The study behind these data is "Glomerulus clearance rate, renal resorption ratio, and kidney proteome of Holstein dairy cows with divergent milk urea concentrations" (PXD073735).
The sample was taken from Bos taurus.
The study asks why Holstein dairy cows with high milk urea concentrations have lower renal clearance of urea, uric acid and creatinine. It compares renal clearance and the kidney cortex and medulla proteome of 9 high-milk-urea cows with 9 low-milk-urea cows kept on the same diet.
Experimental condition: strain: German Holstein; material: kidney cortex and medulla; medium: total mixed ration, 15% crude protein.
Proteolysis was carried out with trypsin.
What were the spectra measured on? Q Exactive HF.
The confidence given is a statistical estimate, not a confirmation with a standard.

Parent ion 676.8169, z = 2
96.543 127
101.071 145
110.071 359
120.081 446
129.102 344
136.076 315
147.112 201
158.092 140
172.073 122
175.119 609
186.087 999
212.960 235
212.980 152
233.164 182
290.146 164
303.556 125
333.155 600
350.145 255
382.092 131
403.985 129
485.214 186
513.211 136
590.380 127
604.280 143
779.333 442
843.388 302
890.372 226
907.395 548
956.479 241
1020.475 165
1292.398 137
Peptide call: ANFLQNM(+15.99)VEDR
Reliability: almost certain
PTMs: oxidation on M7; Molecular formula: C56H89N17O20S; Theoretical neutral mass: 1351.6190 Da; Share of listed intensity explained: 56%; Bond coverage: 6 of 10; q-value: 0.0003; Organism: Bos taurus; Observed mass: 1351.619 Da; Order not shown by the fragments: A1-N2, N6-E9
What each peak is: 186.09 (b2) | 175.12 (y1) | 333.16 (b3) | 907.40 (y7) | 120.08 (immonium F) | 779.33 (y6) | 956.48 (y8-64) | 890.37 (y7-17) | 1020.48 (y8) | 290.15 (y2) | 101.07 (immonium Q) | 158.09 (a2)